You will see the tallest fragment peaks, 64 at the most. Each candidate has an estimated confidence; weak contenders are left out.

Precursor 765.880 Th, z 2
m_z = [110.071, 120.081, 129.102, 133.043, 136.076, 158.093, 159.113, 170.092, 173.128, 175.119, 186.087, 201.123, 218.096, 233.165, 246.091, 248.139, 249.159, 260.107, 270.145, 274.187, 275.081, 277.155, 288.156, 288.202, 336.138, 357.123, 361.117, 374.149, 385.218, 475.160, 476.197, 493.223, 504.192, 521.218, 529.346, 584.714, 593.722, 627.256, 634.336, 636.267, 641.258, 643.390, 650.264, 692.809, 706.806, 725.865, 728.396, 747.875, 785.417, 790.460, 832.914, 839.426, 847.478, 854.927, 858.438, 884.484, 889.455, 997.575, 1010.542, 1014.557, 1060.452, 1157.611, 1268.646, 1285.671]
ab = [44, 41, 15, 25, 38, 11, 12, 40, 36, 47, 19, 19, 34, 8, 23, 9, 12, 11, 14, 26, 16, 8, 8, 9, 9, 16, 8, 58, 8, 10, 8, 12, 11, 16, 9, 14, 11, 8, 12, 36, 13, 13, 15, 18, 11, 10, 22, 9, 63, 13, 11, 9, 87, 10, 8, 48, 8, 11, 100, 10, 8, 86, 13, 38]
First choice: NMQFYGFNQLIR
Match confidence: confident
Mods: none; Calculated mass: 1529.7449 Da; Explained intensity: 49%; Bond coverage: 9 of 11; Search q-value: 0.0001; Species: Bos taurus; Order taken from the database: N1-M2, Q9-L10
Ion assignments: 1010.542 y8 | 847.478 y7 | 1157.611 y9 | 374.149 b3 | 175.119 y1 | 120.081 imm. F | 1285.671 y10 | 136.076 imm. Y | 218.096 a2 | 246.091 b2 | 521.218 b4 | 357.123 b3-NH3 | 643.390 y5 | 1268.646 y10-NH3 | 790.460 y6 | 493.223 a4 | 158.093 y1-NH3 | 504.192 b4-NH3 | 260.107 MQ internal | 288.202 y2 | 529.346 y4

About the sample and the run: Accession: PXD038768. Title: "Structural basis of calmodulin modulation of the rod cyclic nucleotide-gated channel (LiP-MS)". The sample was prepared from Bos taurus. Recorded for this sample: material: rod outer segment membranes. Peptides were generated by digestion with trypsin. The mass spectrometer used was Orbitrap Exploris 480, with HCD as the fragmentation method.